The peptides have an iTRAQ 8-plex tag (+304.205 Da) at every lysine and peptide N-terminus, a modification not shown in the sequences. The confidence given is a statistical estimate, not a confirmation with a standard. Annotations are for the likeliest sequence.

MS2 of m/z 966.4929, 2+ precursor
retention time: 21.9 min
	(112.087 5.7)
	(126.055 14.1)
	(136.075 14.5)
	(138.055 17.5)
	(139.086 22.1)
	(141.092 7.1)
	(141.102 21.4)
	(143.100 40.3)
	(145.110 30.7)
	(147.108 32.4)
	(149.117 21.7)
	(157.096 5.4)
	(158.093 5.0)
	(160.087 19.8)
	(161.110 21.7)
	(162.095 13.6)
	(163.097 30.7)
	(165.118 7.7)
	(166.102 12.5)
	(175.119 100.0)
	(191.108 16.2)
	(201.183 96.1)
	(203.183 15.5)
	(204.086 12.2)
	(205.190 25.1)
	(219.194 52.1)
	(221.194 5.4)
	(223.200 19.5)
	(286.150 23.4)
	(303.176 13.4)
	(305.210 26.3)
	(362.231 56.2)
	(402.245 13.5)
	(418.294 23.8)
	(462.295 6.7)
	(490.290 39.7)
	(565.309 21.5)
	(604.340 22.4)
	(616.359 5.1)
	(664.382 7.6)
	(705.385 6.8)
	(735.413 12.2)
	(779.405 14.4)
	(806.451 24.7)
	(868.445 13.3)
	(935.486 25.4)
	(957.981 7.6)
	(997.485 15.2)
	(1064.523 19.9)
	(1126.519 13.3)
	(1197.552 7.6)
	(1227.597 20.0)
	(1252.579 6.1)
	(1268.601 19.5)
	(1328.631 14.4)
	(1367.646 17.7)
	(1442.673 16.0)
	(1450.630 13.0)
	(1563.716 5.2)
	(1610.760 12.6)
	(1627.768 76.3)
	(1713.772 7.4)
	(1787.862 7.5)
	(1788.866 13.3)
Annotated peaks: y1 at 175.12, y2 at 303.18, y3 at 402.25, y4 at 565.31, y5 at 664.38, y6 at 735.41, y7 at 806.45, y8 at 935.49, y9 at 1064.52, y10 at 1227.60, y11 at 1328.63, y12 at 1442.67, b1 at 362.23, b2 at 490.29, b3 at 604.34, b4 at 705.39, b5 at 868.45, b6 at 997.49, b7 at 1126.52, b8 at 1197.55, b9 at 1268.60, y1-NH3 at 158.09, y2-NH3 at 286.15, a2 at 462.30, precursor-NH3²⁺ at 957.98, imm. R-NH3 at 112.09, imm. Y at 136.08, whole tag at 305.21
Best candidate: GQNTYEEAAVYVQR 99%
Formula: C77[13C]7H130N23[15N]O28; Theoretical neutral mass: 1930.9692 Da; Precursor mass error: +1.1 ppm; From protein: G protein subunit alpha z (A0A3Q1EY71); Species: Acanthochromis polyacanthus; Order not shown by the fragments: none

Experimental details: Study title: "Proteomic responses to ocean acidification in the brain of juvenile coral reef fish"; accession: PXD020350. Sample organism: Acanthochromis polyacanthus. The protease here was trypsin. The experiment used Q Exactive HF as its mass spectrometer.